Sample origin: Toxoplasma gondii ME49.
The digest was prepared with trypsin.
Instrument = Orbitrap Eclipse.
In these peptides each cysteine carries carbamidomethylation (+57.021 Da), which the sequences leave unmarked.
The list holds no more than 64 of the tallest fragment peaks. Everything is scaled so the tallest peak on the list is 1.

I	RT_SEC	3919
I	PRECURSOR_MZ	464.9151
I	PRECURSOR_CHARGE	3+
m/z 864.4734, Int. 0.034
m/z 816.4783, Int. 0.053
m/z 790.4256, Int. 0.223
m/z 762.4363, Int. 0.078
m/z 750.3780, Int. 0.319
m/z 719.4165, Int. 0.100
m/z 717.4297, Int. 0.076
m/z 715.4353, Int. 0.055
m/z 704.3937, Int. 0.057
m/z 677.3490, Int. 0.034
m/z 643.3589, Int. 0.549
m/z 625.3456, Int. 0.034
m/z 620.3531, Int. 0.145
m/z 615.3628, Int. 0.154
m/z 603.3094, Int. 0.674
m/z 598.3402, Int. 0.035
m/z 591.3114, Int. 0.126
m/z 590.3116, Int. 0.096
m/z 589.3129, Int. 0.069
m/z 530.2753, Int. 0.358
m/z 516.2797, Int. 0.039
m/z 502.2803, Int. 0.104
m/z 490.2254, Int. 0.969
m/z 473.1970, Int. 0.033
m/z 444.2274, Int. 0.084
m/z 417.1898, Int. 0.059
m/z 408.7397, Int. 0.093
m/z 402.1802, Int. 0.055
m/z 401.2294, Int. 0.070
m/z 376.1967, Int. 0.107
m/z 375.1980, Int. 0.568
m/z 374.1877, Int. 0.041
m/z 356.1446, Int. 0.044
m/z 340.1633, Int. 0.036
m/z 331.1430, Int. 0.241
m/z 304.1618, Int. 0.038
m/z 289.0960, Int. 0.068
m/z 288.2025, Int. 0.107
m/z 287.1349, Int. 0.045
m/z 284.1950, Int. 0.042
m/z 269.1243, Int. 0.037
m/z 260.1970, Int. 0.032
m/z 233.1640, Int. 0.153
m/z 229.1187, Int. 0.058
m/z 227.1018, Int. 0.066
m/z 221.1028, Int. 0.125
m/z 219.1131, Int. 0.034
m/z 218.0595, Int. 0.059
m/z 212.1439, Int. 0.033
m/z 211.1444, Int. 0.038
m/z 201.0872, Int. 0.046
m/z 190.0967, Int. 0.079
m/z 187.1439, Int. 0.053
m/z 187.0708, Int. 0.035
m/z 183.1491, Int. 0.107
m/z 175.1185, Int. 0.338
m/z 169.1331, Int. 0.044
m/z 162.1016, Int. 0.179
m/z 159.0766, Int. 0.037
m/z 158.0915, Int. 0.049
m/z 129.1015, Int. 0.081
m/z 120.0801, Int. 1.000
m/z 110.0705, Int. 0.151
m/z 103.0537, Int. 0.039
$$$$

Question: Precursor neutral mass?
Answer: Computed: 1391.723 Da. Method: (m/z − 1.00728) × 3.

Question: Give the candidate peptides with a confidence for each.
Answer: KACGLLFLDAER
Chance of being right: 0.99

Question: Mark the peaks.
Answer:
175.1185,y1+
304.1618,y2+
375.1980,y3+
490.2254,y4+
603.3094,y5+
750.3780,y6+
417.1898,b4+
530.2753,b5+
643.3589,b6+
790.4256,b7+
158.0915,y1-NH3+
287.1349,y2-NH3+
473.1970,y4-NH3+
625.3456,b6-H2O+
502.2803,a5+
615.3628,a6+
762.4363,a7+
159.0766,internal DA-CO
187.0708,internal DA
201.0872,internal AE
218.0595,internal CG
229.1187,internal LD
284.1950,internal GLL
289.0960,internal ACG
331.1430,internal CGL
402.1802,internal ACGL
444.2274,internal CGLL
120.0801,immonium F

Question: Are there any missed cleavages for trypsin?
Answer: Uncut after K1; total 1.

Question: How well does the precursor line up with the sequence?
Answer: A theoretical m/z of 464.9150 puts the error at +0.3 ppm.

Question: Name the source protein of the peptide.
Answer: Myosin-A (O00934), residues 393 to 404.

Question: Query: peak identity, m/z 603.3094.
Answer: The ion at m/z 603.3094 is y5+, corresponding to the last 5 residues (LDAER), charge 1+.